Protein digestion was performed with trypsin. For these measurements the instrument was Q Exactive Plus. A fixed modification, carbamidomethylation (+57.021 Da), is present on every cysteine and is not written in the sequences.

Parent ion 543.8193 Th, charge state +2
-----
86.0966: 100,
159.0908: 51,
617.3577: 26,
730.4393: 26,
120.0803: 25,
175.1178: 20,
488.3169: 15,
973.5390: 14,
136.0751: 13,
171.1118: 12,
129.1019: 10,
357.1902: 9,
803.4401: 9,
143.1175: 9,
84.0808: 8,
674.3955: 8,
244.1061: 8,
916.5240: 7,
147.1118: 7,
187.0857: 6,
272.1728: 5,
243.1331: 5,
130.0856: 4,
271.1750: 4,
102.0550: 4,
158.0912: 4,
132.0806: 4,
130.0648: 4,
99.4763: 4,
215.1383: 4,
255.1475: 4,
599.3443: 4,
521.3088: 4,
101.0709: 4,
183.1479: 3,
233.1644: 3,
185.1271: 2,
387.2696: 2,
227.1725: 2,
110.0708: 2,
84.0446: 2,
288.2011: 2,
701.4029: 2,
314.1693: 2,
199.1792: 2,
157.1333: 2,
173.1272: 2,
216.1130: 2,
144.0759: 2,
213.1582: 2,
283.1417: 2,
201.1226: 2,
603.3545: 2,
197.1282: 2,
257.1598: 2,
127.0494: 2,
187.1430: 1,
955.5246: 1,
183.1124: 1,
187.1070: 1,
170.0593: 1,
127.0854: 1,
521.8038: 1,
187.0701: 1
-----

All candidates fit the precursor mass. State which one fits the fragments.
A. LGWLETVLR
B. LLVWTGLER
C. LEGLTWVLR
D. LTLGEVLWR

A
b and y ions matched: 10 for A, 3 for B, 6 for C and 3 for D.

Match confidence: very high, 99%
Matched peaks:
y1: 175.1178
y2: 288.2011
y3: 387.2696
y4: 488.3169
y5: 617.3577
y6: 730.4393
y7: 916.5240
y8: 973.5390
b2: 171.1118
b3: 357.1902
y1-NH3: 158.0912
y2-NH3: 271.1750
y5-H2O: 599.3443
y8-H2O: 955.5246
a2: 143.1175
TV-CO internal: 173.1272
TV-H2O internal: 183.1124
TV internal: 201.1226
VL internal: 213.1582
LE-CO internal: 215.1383
GW-CO internal: 216.1130
LE internal: 243.1331
GW internal: 244.1061
immonium E-H2O: 84.0446
immonium L/I: 86.0966
immonium E: 102.0550
immonium W: 159.0908